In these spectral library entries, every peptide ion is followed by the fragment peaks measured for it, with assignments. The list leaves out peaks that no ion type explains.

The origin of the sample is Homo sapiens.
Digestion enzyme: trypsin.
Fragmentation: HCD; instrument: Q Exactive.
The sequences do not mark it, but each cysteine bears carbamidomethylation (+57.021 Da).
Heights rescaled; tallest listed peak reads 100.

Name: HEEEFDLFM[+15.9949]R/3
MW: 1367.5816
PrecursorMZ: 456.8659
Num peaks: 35
110.071 28 H immonium
112.087 2 R-NH3 immonium
120.081 100 F immonium
158.092 4 y1-NH3
175.119 17 y1
201.123 35 int. DL-CO
203.117 2 y3-CH4SO(2+)
229.118 11 int. DL
235.114 7 y3(2+)
239.114 7 a2
249.097 4 b2-H2O
258.156 10 y2-CH4SO
263.102 6 b4(2+)
267.109 21 b2
291.657 7 y4(2+)
322.154 13 y2
378.141 12 b3-H2O
394.149 1 b6(2+)
396.150 7 b3
405.223 25 y3-CH4SO
469.222 34 y3
497.197 3 a4
507.179 2 b4-H2O
518.307 12 y4-CH4SO
525.193 32 b4
582.306 12 y4
633.335 7 y5-CH4SO
644.266 2 a5
654.245 3 b5-H2O
672.261 9 b5
679.325 1 y5-H2O
697.333 9 y5
769.276 2 b6-H2O
787.288 27 b6
900.367 3 b7
Chance of being right: 99%

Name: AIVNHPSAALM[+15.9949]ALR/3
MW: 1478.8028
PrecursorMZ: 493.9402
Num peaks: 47
110.071 52 H immonium
112.087 2 R-NH3 immonium
157.133 100 a2
158.092 4 y1-NH3
175.119 17 y1
185.128 30 b2
221.641 2 y4-CH4SO(2+)
224.115 3 int. NH-CO
235.119 5 int. HP
252.109 7 int. NH
253.639 2 y4(2+)
256.129 2 int. PSA
284.198 2 b3
288.203 3 y2
310.184 4 y5(2+)
327.165 3 int. PSAA
351.177 18 int. VNH
359.241 8 y3
440.251 2 int. PSAAL
442.275 7 y4-CH4SO
470.259 2 y13(3+)
473.266 5 y9(2+)
506.276 10 y4
509.792 2 y10-CH4SO(2+)
533.288 2 y10-NH3(2+)
535.295 2 b5
541.790 7 y10(2+)
555.358 3 y5-CH4SO
590.299 1 y11-NH3(2+)
598.815 10 y11(2+)
616.346 5 y12-CH4SO(2+)
619.355 4 y5
626.396 3 y6-CH4SO
632.339 4 b6
639.833 5 y12-NH3(2+)
648.347 76 y12(2+)
690.398 3 y6
697.432 2 y7-CH4SO
704.889 3 y13(2+)
761.436 2 y7
784.470 5 y8-CH4SO
790.426 4 b8
848.458 4 y8
861.454 8 b9
881.519 27 y9-CH4SO
945.518 21 y9
974.534 2 b10
Chance of being right: 99%

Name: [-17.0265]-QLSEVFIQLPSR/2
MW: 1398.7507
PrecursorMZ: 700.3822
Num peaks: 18
120.081 48 F immonium
158.092 16 y1-NH3
175.119 70 y1
197.128 22 a2
225.123 12 b2
312.154 19 b3
342.177 19 y3-NH3
359.203 67 y3
423.183 29 b4-H2O
441.197 43 b4
472.288 37 y4
512.270 16 a5
540.264 47 b5
600.346 48 y5
687.336 24 b6
843.465 10 y7-NH3
860.498 100 y7
959.565 25 y8
Chance of being right: 99%

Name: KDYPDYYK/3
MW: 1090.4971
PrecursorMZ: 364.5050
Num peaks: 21
129.102 71 y1-H2O
130.086 28 y1-NH3
136.075 100 Y immonium
147.112 40 y1
226.118 11 b2-H2O
227.099 5 b2-NH3
237.124 4 y3(2+)
244.129 12 b2
252.625 3 b4(2+)
292.165 3 y2-H2O
310.176 24 y2
334.157 7 y5-H2O(2+)
343.163 7 y5(2+)
389.180 10 b3-H2O
390.165 6 b3-NH3
407.191 55 b3
473.238 22 y3
504.244 3 b4
570.252 9 y4-H2O
588.265 19 y4
619.271 12 b5
Chance of being right: 99%

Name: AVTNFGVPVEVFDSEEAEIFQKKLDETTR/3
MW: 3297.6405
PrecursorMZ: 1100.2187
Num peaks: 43
120.081 25 F immonium
143.118 18 a2
158.093 5 y1-NH3
169.133 34 int. VP-CO
171.113 18 b2
173.129 6 int. VT-CO
175.119 28 y1
183.113 8 int. VT-H2O
197.128 25 int. VP
201.124 14 int. VT
216.098 16 int. TN
229.119 6 int. VE
254.149 8 b3-H2O
262.117 9 int. NF
272.165 6 b3
319.141 7 int. NFG
326.171 29 int. PVE
363.168 6 int. TNF
368.190 6 b4-H2O
377.213 5 y3
425.239 11 int. VPVE
505.275 5 a5
506.258 18 y4
533.269 14 b5
572.288 7 b6-H2O
573.270 10 b6-NH3
590.295 10 b6
621.289 6 y5
671.354 6 b7-H2O
672.336 20 b7-NH3
689.363 26 b7
734.370 9 y6
862.465 11 y7
962.490 7 y16(2+)
990.558 8 y8
1094.553 20 prec-NH3(3+)
1265.698 8 y10
1296.635 5 y22-H2O(2+)
1305.650 100 y22(2+)
1355.182 7 y23(2+)
1378.766 5 y11
1383.697 21 y24(2+)
1457.212 7 y25(2+)
Chance of being right: 99%

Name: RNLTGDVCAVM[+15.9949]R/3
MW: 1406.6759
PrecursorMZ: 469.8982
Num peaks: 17
112.087 22 R-NH3 immonium
133.043 46 C(cam) immonium
157.109 9 y1-H2O
158.092 31 y1-NH3
175.120 92 y1
258.155 8 y2-CH4SO
271.147 15 b2
326.647 14 y5(2+)
384.236 12 b3
421.222 17 y3
428.261 24 y4-CH4SO
485.283 9 b4
492.261 31 y4
588.293 30 y5-CH4SO
652.285 36 y5
657.330 100 b6
756.398 28 b7
Chance of being right: 99%